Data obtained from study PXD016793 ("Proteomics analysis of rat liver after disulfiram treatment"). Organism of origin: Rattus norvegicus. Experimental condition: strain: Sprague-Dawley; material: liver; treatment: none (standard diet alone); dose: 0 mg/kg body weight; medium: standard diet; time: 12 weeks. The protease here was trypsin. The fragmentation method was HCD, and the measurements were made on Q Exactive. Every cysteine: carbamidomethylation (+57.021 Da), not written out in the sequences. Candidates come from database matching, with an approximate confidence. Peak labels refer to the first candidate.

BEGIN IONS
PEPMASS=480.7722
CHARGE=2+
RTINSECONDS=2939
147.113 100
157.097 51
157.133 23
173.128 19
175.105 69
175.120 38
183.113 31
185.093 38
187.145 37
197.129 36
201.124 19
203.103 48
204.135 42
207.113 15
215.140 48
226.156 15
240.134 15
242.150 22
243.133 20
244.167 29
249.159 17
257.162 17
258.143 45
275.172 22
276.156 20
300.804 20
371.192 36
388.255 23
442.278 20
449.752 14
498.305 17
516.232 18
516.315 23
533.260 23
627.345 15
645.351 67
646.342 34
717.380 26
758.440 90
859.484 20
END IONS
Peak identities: y1 147.113, y2 275.172, y3 388.255, y4 516.315, y5 645.351, y6 758.440, y7 859.484, b2 203.103, y2-18 257.162, y2-17 258.143, y4-18 498.305, y5-18 627.345, b2-18 185.093, a2 175.105, int. TL-28 187.145, int. TL-18 197.129, int. TL 215.140, int. QL 242.150, int. LE 243.133, int. LEQ 371.192
Suggested sequence: TTLEQLQK
P(correct): 99%
Modified residues: none
Molecular formula: C41H73N11O15
Calculated monoisotopic mass: 959.5288 Da
Mass error: +1.1 ppm
Intensity explained: 62%
Observed mass: 959.530 Da
Stretches of unproven order: none